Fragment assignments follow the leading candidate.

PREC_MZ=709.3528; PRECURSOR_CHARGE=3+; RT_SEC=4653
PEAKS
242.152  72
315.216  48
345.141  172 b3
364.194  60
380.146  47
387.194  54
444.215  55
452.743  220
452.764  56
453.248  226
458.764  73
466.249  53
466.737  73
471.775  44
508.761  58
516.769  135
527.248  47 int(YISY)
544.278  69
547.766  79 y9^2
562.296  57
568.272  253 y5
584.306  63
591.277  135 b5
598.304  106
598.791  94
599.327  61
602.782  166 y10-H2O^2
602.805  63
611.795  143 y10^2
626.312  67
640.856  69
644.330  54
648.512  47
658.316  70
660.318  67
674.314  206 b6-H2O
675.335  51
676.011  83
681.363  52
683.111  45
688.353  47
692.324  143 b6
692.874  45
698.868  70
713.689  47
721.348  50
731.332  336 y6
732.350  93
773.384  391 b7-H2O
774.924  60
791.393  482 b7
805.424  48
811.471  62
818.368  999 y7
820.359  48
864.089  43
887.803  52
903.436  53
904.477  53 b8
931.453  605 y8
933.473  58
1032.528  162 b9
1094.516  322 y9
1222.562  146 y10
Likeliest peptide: TQDVFTVIQYISYNSYGK (confidence 99%)
PTMs: none
Elemental formula: C98H144N22O31
Calculated monoisotopic mass: 2125.0368 Da
Explained intensity: 60%
Backbone bonds with an ion: 10 of 17
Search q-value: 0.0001
From protein: Glutamyl aminopeptidase (ENPEP, Q32LQ0)
Protein's organism: Bos taurus
Measured neutral mass: 2125.037 Da
Order not shown by the fragments: T1-D3, V4-F5, N14-K18

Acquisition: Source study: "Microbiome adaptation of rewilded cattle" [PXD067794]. Sample organism: Bos taurus. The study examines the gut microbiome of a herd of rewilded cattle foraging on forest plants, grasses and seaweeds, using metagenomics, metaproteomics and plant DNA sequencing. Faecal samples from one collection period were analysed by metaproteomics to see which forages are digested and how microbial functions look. Recorded for this sample: material: feces; setting: rewilded free-ranging herd, forest and coastal foraging; extract: microbial cell protein, in-gel tryptic digest. Proteins were digested with trypsin. The peptides were measured on timsTOF Pro.